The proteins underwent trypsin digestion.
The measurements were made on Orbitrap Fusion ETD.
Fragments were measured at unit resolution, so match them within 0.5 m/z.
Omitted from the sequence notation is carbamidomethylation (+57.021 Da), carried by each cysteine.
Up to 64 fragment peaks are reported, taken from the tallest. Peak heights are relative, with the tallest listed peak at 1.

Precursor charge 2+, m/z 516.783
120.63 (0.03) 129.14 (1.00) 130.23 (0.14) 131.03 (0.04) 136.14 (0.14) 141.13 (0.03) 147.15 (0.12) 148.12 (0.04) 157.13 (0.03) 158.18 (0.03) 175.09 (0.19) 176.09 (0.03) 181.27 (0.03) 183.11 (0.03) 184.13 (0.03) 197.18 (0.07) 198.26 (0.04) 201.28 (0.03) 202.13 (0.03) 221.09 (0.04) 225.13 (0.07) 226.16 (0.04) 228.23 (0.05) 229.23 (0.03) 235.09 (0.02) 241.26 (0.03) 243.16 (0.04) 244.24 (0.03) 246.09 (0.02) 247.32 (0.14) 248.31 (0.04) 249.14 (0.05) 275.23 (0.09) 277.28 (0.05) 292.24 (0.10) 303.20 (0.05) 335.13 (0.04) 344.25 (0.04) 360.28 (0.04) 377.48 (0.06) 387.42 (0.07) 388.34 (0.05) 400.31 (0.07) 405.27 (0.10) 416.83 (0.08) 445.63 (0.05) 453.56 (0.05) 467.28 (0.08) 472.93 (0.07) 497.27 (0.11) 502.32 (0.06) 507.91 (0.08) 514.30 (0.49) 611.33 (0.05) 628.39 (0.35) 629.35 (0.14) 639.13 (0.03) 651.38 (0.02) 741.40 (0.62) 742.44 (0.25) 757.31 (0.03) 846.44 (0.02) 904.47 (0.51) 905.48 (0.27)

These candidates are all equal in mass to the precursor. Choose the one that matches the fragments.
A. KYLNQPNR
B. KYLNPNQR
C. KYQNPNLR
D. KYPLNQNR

Option: B; peptide: KYLNPNQR.

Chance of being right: 99%
Peak annotations: y1 at 175.09, y2 at 303.20, y4 at 514.30, y5 at 628.39, y6 at 741.40, y7 at 904.47, b2 at 292.24, b3 at 405.27, y1-H2O at 157.13, y1-NH3 at 158.18, y4-NH3 at 497.27, y5-NH3 at 611.33, b2-NH3 at 275.23, b4-NH3 at 502.32, immonium Y at 136.14, y5 13C at 629.35, y6 13C at 742.44, y7 13C at 905.48